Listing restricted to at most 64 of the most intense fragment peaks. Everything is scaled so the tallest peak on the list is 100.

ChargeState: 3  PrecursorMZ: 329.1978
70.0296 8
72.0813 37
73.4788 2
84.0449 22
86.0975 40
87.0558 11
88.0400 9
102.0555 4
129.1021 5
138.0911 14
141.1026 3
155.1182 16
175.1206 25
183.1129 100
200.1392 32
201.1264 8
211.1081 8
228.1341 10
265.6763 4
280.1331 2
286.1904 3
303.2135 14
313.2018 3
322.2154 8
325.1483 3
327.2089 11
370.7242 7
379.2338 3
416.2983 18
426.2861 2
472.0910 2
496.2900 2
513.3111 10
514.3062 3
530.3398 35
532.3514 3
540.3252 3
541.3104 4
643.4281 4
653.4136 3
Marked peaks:
175.1206,y1+
303.2135,y2+
416.2983,y3+
530.3398,y4+
265.6763,y4++
643.4281,y5+
322.2154,y5++
379.2338,y6++
286.1904,y2-NH3+
200.1392,y3-NH3++
513.3111,y4-NH3+
370.7242,y6-NH3++
211.1081,b2-H2O+
325.1483,b3-H2O+
102.0555,a1+
201.1264,a2+
228.1341,int NL
72.0813,imm. V
84.0449,imm. E-H2O
86.0975,imm. L/I
87.0558,imm. N
Candidates, best first:
1) EVNLNIKR - 0.99
Molecular formula: C42H76N14O13 | Calculated monoisotopic mass: 984.5716 Da | Error: -0.1 ppm | Explained intensity: 61% | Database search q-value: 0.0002 | Taxon: Streptococcus pneumoniae | Observed mass: 984.572 Da | Order not shown by the fragments: E1-V2

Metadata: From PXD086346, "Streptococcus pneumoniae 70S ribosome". The sample derives from Streptococcus pneumoniae TIGR4. Recorded for this sample: strain: TIGR4; material: purified 70S ribosome; extract: in-gel trypsin digest, three gel slices. Enzymatic digestion was performed using trypsin. The data come from Q Exactive HF.